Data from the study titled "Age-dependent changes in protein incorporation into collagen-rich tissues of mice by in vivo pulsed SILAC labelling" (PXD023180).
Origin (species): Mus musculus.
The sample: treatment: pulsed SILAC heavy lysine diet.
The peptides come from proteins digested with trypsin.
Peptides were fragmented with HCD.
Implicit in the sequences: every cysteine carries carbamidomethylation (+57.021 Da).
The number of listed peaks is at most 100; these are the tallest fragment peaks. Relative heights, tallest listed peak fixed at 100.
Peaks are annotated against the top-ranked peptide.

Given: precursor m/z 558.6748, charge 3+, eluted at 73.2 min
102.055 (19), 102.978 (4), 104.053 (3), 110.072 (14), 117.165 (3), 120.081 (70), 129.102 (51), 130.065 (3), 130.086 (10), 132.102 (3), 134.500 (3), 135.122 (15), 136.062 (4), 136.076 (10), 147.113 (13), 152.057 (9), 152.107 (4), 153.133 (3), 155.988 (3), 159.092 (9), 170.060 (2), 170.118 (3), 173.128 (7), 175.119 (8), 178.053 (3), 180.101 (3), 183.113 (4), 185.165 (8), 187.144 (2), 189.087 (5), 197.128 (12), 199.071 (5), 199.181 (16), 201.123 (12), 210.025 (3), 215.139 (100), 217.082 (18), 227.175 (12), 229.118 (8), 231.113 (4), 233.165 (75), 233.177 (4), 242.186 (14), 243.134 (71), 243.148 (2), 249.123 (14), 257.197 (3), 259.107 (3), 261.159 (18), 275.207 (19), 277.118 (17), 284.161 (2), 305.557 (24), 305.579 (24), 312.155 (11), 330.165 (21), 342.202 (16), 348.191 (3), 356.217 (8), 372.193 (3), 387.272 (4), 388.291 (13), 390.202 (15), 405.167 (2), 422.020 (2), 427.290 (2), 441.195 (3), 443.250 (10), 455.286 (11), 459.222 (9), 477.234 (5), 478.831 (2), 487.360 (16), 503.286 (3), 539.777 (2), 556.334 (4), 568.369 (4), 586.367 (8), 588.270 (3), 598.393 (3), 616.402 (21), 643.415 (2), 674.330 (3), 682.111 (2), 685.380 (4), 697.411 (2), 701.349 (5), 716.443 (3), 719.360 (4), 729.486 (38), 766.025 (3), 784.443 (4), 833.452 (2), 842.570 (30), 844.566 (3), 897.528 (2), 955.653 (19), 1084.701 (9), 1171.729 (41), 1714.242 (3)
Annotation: y1 = 147.113 | y2 = 275.207 | y3 = 388.291 | y4 = 487.360 | y5 = 616.402 | y6 = 729.486 | y7 = 842.570 | y8 = 955.653 | y9 = 1084.701 | y10 = 1171.729 | y10^2 = 586.367 | y12^2 = 716.443 | b2 = 243.134 | b3 = 390.202 | b4 = 503.286 | b6 = 719.360 | y1-H2O = 129.102 | y1-NH3 = 130.086 | y2-H2O = 257.197 | y5-H2O = 598.393 | b3-H2O = 372.193 | b6-H2O = 701.349 | a2 = 215.139 | internal IS-CO = 173.128 | internal IS-H2O = 183.113 | internal SE-CO = 189.087 | internal SE-H2O = 199.071 | internal II-CO = 199.181 | internal IS = 201.123 | internal SE = 217.082 | internal II = 227.175 | internal EV = 229.118 | internal FI-CO = 233.165 | internal LK = 242.186 | internal EF-CO = 249.123 | internal EF-H2O = 259.107 | internal FI = 261.159 | internal EF = 277.118 | internal ISE-H2O = 312.155 | internal ISE = 330.165 | internal IEV = 342.202 | internal FIS = 348.191 | internal EII = 356.217 | internal ISEI = 443.250 | internal IIEV = 455.286 | internal EFIS = 477.234 | imm. E = 102.055 | imm. F = 120.081
Leading candidate: LEFISEIIIEVLKK (prob. 99%)
Mods: none
Elemental formula: C80H136N16O22
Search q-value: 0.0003
From protein: Myoglobin (Mb, P04247)
Position in protein: 105-118
Species: Mus musculus
Neutral mass: 1673.003 Da
Order not shown by the fragments: L1-E2